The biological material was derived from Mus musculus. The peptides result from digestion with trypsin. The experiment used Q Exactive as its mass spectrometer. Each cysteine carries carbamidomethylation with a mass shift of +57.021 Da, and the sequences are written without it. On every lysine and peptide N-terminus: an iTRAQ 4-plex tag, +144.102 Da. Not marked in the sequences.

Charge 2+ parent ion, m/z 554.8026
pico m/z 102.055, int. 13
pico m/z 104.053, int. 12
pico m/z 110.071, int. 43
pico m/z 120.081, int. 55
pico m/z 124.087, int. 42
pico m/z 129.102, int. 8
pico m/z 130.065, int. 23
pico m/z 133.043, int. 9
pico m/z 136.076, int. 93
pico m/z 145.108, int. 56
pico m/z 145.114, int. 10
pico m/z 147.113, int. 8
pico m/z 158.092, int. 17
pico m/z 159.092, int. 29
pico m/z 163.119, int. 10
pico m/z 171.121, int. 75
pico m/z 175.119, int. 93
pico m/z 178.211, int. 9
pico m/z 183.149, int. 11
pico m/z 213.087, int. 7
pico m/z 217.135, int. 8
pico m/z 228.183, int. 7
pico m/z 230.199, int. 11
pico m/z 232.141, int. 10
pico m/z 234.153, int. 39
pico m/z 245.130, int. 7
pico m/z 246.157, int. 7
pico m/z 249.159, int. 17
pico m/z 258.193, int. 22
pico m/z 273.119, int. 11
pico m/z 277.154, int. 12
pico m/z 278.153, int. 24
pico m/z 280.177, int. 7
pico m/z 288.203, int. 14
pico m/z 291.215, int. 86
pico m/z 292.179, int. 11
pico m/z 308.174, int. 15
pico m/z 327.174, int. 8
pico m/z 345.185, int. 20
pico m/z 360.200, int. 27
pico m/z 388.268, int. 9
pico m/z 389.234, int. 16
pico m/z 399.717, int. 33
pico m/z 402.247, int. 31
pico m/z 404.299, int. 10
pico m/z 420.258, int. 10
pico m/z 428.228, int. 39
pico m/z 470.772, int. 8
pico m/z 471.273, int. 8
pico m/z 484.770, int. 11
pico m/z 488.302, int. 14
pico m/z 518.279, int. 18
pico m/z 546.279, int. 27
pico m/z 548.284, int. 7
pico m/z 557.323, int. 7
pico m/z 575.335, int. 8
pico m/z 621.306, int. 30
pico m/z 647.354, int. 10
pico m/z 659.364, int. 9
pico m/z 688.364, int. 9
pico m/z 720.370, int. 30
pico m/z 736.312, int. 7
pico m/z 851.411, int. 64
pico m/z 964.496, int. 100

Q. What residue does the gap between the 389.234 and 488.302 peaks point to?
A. The gap amounts to 99.068; the matching residue is valine (V) at residue mass 99.068.

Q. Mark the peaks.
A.
y1: 175.119
y7: 851.411
intact tag: 145.108
y5: 621.306
y6: 720.370
b1: 258.193
y1-NH3: 158.092
b2: 389.234
b3: 488.302
imm(M): 104.053
a1: 230.199
y2-NH3: 273.119
b5-H2O: 688.364
b4: 575.335
b4-H2O: 557.323

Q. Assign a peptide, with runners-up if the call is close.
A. LMVSMLDR [almost certain]

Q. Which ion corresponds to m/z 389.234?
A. Identity of m/z 389.234: b2 - the first 2 residues (LM), charge 1+.

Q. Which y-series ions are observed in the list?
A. y1, y5, y6 and y7.

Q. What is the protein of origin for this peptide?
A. Sorcin (Sri, Q6P069), residues 77 to 84.

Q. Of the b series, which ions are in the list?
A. b1, b2, b3 and b4.